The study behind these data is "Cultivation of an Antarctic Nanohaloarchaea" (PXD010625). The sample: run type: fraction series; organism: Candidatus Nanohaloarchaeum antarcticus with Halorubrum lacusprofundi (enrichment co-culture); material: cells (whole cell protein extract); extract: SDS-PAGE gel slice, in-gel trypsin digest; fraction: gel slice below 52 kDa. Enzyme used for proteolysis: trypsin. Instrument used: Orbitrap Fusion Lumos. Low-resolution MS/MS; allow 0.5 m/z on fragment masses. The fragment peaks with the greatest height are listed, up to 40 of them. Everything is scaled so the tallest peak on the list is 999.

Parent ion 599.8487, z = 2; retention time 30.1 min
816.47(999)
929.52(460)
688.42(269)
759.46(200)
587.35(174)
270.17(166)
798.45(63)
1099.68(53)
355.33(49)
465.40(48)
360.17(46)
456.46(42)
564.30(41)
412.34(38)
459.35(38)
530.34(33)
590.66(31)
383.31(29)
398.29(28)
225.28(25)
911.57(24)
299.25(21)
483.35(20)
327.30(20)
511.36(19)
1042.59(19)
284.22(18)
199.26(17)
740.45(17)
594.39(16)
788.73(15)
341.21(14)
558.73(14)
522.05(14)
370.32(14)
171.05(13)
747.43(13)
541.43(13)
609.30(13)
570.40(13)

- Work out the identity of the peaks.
  360.17 -> y3 +GQR, 459.35 -> y4 +V, 530.34 -> y5 +A, 587.35 -> y6 +G, 688.42 -> y7 +T, 759.46 -> y8 +A, 816.47 -> y9 +G, 929.52 -> y10 +L, 465.40 -> y10^2, 1099.68 -> y12 +GI, 270.17 -> b3 +VGI, 383.31 -> b4 +L, 511.36 -> b6 +GA, 740.45 -> b9 +TGA, 798.45 -> y9-H2O, 911.57 -> y10-H2O, 456.46 -> y10-H2O^2, 594.39 -> b7-H2O, 355.33 -> a4, 412.34 -> a5, 483.35 -> a6

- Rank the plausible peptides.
  VGILGATGAVGQR [secure, 99%]

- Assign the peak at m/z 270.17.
  The peak at m/z 270.17 belongs to b3, i.e. the first 3 residues (VGI), charge 1+.

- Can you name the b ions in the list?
  b3, b4, b6 and b9.

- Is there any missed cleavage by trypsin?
  Zero.

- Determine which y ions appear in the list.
  y3, y4, y5, y6, y7, y8, y9, y10 and y12.